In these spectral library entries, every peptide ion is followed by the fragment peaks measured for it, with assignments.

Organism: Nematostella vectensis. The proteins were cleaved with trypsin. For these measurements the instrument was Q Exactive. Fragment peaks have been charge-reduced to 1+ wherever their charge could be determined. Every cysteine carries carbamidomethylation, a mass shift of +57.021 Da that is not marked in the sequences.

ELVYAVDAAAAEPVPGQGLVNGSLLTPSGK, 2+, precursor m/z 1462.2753
204.13: 0.028 = y2 / 243.13: 0.031 = b2 / 291.17: 0.033 = y3 / 342.20: 0.022 = b3 / 388.22: 0.499 = y4 / 413.24: 0.034 / 449.20: 0.062 = YAVD internal / 489.27: 0.209 = y5
552.31: 0.053 = PGQGLV internal / 558.29: 0.067 = b5-H2O / 576.30: 0.113 = b5 / 599.31: 0.027 / 602.35: 0.032 = y6 / 657.36: 0.023 = b6-H2O / 670.34: 0.058 / 675.37: 0.059 = b6
762.37: 0.078 / 769.41: 0.029 / 790.40: 0.026 = b7 / 833.39: 0.144 / 843.43: 0.033 = b8-H2O / 845.44: 0.028 / 859.48: 0.097 = y9 / 861.43: 0.121 = b8
904.44: 0.104 / 914.46: 0.025 = b9-H2O / 932.47: 0.245 = b9 / 973.53: 0.133 = y10 / 975.49: 0.068 / 985.50: 0.025 = b10-H2O / 1003.51: 0.220 = b10 / 1036.58: 0.030
1043.55: 0.023 / 1072.59: 0.030 = y11 / 1074.53: 0.101 = b11 / 1104.54: 0.029 / 1119.62: 0.067 / 1120.61: 0.022 / 1137.62: 0.092 / 1203.59: 0.060 = b12
1205.62: 0.023 / 1242.68: 0.164 / 1243.13: 0.059 / 1333.76: 0.034 / 1343.68: 0.026 / 1427.77: 0.021 = y15 / 1432.77: 0.030 / 1433.79: 0.066
1468.74: 0.029 / 1507.82: 0.057 = y16-NH3 / 1524.84: 0.987 = y16 / 1703.93: 0.029 = y18-NH3 / 1720.95: 1.000 = y18 / 1722.94: 0.047 / 1831.98: 0.026 = y19-H2O / 1833.91: 0.044 = b19-H2O
1849.99: 0.146 = y19 / 1851.02: 0.109 / 1921.04: 0.239 = y20 / 1992.07: 0.215 = y21 / 2063.12: 0.025 = y22 / 2064.10: 0.023 / 2266.18: 0.022 / 2482.23: 0.159
Match confidence: secure, 99%

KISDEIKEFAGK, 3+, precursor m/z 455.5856
101.07: 0.133 / 102.06: 0.076 = immonium E / 110.07: 0.128 / 120.08: 0.379 = immonium F / 129.10: 1.000 = y1-H2O / 130.09: 0.164 = y1-NH3 / 136.08: 0.659 / 141.07: 0.068
143.12: 0.132 / 147.11: 0.259 = y1 / 159.08: 0.118 / 173.13: 0.051 / 175.12: 0.142 / 186.12: 0.171 = y2-H2O / 187.07: 0.085 / 187.14: 0.703
197.13: 0.050 / 197.17: 0.089 / 199.18: 0.096 / 204.13: 0.092 = y2 / 215.14: 0.130 / 221.10: 0.072 / 221.13: 0.053 / 226.12: 0.073
227.18: 0.055 / 233.16: 0.059 / 235.14: 0.153 / 237.12: 0.651 / 244.16: 0.096 / 248.16: 0.145 / 249.10: 0.175 / 265.12: 0.123
267.11: 0.182 / 332.11: 0.065 / 338.18: 0.241 / 349.21: 0.195 / 396.73: 0.071 = y7++ / 402.25: 0.049 / 422.24: 0.055 = y4 / 452.25: 0.070 = y8-H2O++
462.29: 0.172 / 492.22: 0.107 / 515.33: 0.127 / 551.28: 0.143 = y5 / 556.26: 0.079 = b5-NH3 / 579.26: 0.094 / 584.83: 0.050 / 591.26: 0.082
609.36: 0.193 / 644.37: 0.631 / 648.37: 0.110 / 651.31: 0.111 / 652.32: 0.168 / 655.28: 0.097 / 679.37: 0.149 = y6 / 694.30: 0.658
710.40: 0.077 / 807.42: 0.051 / 836.42: 0.054 / 1080.56: 0.076 / 1123.56: 0.354 = y10 / 1236.64: 0.243 = y11 / 1347.71: 0.333 / 1364.74: 0.206 = precursor
Match confidence: secure, 99%

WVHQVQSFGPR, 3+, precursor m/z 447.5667
101.07: 0.219 = immonium Q / 110.07: 0.544 = immonium H / 120.08: 0.708 = immonium F / 129.10: 0.489 / 130.09: 0.198 / 132.08: 0.202 / 136.08: 0.599 / 147.11: 0.282
159.09: 0.253 = immonium W / 169.13: 0.171 / 170.06: 0.307 / 173.09: 0.194 / 175.12: 0.270 = y1 / 185.16: 0.432 / 187.14: 0.278 / 197.13: 0.247
200.14: 0.193 / 201.09: 0.105 / 209.10: 0.169 / 215.14: 0.189 / 217.13: 0.212 / 225.10: 0.232 / 232.14: 0.262 / 236.07: 0.134
245.13: 0.134 / 253.09: 0.671 / 266.12: 0.160 / 268.17: 0.071 / 272.17: 0.104 = y2 / 311.68: 0.116 / 329.19: 0.428 = y3 / 343.23: 0.336
365.19: 0.120 = VHQ internal / 369.22: 0.271 / 423.22: 0.090 = b3 / 443.24: 0.998 / 476.26: 0.288 = y4 / 492.29: 0.117 / 498.26: 0.134 / 525.34: 0.140
534.25: 0.122 = b4-NH3 / 540.29: 1.000 / 542.37: 0.231 / 551.27: 0.143 = b4 / 554.24: 0.138 / 563.29: 0.674 = y5 / 605.32: 0.229 / 609.30: 0.192
620.32: 0.163 / 633.31: 0.090 = b5-NH3 / 639.36: 0.161 / 650.34: 0.151 = b5 / 674.32: 0.170 = y6-NH3 / 680.34: 0.714 / 691.35: 0.196 = y6 / 694.39: 0.193
701.30: 0.181 / 781.39: 0.346 / 802.42: 0.112 / 845.52: 0.182 / 850.42: 0.080 / 1055.53: 0.082 = y9 / 1089.65: 0.295 / 1126.56: 0.792
Match confidence: secure, 99%

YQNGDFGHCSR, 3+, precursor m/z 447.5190
101.07: 0.055 = immonium Q / 102.05: 0.036 / 110.07: 0.218 = immonium H / 112.09: 0.017 = immonium R-NH3 / 119.05: 0.056 / 120.08: 0.195 = immonium F / 129.10: 0.252 / 130.09: 0.077
136.08: 1.000 = immonium Y / 147.04: 0.085 / 147.11: 0.101 / 149.01: 0.018 / 149.02: 0.417 / 149.04: 0.019 / 155.12: 0.047 / 167.03: 0.123
167.06: 0.077 / 172.07: 0.051 = NG internal / 175.12: 0.084 = y1 / 181.06: 0.038 / 181.10: 0.245 / 217.08: 0.017 / 223.06: 0.015 / 225.04: 0.020
226.08: 0.018 / 226.12: 0.015 / 258.08: 0.020 / 262.15: 0.039 = y2 / 275.10: 0.050 = b2-NH3 / 287.10: 0.053 = NGD internal / 292.13: 0.058 = b2 / 343.01: 0.053
348.21: 0.036 / 359.03: 0.105 / 360.03: 0.132 / 361.03: 0.695 / 387.16: 0.015 / 398.13: 0.049 / 398.29: 0.125 / 420.21: 0.040
422.18: 0.161 = y3 / 431.09: 0.061 / 473.19: 0.043 / 481.21: 0.015 / 534.30: 0.020 / 549.25: 0.056 / 552.40: 0.050 / 559.24: 0.231 = y4
571.73: 0.020 / 572.22: 0.052 / 580.24: 0.055 = y10-H2O++ / 616.26: 0.284 = y5 / 664.28: 0.052 / 763.33: 0.327 = y6 / 765.36: 0.022 / 878.36: 0.062 = y7
935.38: 0.152 = y8 / 1014.37: 0.087 / 1032.40: 0.097 = y9-NH3 / 1049.42: 0.150 = y9 / 1160.45: 0.251 = y10-NH3 / 1243.66: 0.286 / 1261.66: 0.032 / 1337.77: 0.046
Match confidence: secure, 99%

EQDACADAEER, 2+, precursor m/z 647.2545
101.07: 0.092 = immonium Q / 102.06: 0.143 = a1 / 110.07: 0.023 / 120.08: 0.135 / 126.05: 0.017 / 129.07: 0.323 / 129.10: 0.112 / 133.04: 0.084 = immonium C(cam)
140.05: 0.033 / 147.08: 0.165 / 159.08: 0.028 / 175.12: 0.176 = y1 / 186.12: 0.030 / 195.08: 0.027 / 205.08: 0.019 / 212.10: 0.131
213.09: 0.024 / 219.15: 0.236 / 222.09: 0.036 / 223.07: 0.056 / 230.11: 0.019 = a2 / 232.07: 0.034 = AC internal / 240.10: 0.605 = b2-H2O / 241.08: 0.085 = b2-NH3
247.14: 0.058 / 258.11: 0.171 = b2 / 272.09: 0.017 / 294.15: 0.025 / 304.16: 0.257 = y2 / 327.13: 0.020 / 338.10: 0.119 / 347.10: 0.064 = DAC internal
355.12: 1.000 = b3-H2O / 373.14: 0.027 = b3 / 375.20: 0.024 / 398.17: 0.120 / 404.20: 0.115 / 409.14: 0.022 / 418.13: 0.019 / 425.17: 0.032
425.67: 0.076 = y7++ / 426.16: 0.367 = b4-H2O / 433.20: 0.121 = y3 / 443.19: 0.076 / 478.15: 0.021 / 495.18: 0.060 / 504.24: 0.446 = y4 / 514.75: 0.118
573.72: 0.021 / 586.19: 0.023 = b5-H2O / 589.32: 0.061 / 619.27: 0.465 = y5 / 629.74: 0.019 / 690.30: 0.901 = y6 / 718.36: 0.029 / 789.39: 0.105
833.31: 0.061 = y7-NH3 / 850.33: 0.890 = y7 / 918.43: 0.079 / 921.37: 0.372 = y8 / 1029.47: 0.239 / 1036.40: 0.739 = y9 / 1046.49: 0.057 / 1292.65: 0.269
Match confidence: secure, 99%